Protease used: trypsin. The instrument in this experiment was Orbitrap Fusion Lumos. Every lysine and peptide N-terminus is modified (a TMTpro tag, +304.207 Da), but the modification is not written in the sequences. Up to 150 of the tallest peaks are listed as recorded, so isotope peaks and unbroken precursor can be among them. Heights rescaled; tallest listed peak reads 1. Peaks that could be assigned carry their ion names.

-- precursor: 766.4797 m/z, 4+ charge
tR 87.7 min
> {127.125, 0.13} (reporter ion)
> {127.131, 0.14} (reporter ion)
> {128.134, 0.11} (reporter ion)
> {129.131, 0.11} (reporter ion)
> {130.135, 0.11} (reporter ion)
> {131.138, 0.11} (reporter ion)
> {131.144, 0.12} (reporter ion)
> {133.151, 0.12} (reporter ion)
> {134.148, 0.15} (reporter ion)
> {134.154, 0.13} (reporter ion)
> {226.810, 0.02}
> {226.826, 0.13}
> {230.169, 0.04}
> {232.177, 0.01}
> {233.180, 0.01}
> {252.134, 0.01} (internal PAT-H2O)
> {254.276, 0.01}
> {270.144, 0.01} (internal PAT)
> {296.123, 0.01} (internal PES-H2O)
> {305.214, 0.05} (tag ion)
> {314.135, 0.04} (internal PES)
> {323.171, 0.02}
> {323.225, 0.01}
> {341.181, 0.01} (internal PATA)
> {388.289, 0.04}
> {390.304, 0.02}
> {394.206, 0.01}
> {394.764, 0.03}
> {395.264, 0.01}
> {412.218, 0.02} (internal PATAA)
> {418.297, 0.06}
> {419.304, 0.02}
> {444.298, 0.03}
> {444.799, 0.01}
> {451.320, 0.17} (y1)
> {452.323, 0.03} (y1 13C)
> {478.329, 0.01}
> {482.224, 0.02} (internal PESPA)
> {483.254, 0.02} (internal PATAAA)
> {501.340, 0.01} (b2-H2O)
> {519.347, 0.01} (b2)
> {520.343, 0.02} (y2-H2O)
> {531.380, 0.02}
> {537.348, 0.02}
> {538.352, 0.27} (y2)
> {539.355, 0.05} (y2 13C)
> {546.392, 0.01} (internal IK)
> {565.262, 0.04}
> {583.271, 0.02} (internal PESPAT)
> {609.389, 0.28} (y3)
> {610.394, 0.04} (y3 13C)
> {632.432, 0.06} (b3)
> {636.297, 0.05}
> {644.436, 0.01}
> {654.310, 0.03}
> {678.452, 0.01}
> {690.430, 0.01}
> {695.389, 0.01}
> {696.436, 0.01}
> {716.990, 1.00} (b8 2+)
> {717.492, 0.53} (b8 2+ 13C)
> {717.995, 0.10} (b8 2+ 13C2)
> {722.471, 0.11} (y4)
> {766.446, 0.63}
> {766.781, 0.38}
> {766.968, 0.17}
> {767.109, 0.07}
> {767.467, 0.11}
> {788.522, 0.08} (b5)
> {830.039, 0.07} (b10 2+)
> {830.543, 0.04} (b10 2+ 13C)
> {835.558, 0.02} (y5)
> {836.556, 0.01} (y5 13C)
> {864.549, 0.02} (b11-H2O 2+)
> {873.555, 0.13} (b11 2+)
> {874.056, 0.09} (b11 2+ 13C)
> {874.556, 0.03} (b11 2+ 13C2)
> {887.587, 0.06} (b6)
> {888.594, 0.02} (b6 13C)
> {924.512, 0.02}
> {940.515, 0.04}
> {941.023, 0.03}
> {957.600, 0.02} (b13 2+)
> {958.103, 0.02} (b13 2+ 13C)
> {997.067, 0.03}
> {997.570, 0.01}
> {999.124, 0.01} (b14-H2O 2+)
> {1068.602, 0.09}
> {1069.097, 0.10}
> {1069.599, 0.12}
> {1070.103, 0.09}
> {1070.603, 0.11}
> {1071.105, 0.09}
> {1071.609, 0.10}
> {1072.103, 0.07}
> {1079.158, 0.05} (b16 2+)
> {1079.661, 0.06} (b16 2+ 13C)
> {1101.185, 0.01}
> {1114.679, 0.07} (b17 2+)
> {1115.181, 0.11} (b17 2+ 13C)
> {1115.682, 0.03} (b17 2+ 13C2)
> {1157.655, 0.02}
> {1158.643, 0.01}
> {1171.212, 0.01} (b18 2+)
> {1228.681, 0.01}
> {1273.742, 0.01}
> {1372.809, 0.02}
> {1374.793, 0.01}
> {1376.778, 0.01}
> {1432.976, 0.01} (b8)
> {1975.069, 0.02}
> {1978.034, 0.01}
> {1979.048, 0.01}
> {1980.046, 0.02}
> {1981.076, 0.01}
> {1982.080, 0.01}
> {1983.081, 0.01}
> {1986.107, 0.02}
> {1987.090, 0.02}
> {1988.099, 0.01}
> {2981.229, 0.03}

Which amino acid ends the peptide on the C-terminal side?
K (lysine).

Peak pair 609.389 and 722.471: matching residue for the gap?
Taking the difference yields 113.082, in agreement with leucine or isoleucine (L/I), residue mass 113.084.

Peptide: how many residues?
It has 22 residues.

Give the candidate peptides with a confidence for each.
TLLVGVIKPESPATAAAILASK, 0.99

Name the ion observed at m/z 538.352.
m/z 538.352 is identified as y2, representing the last 2 residues (SK), charge 1+.

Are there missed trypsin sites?
It has none.

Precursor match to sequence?
theoretical_mz=766.4807; error=-1.3 ppm.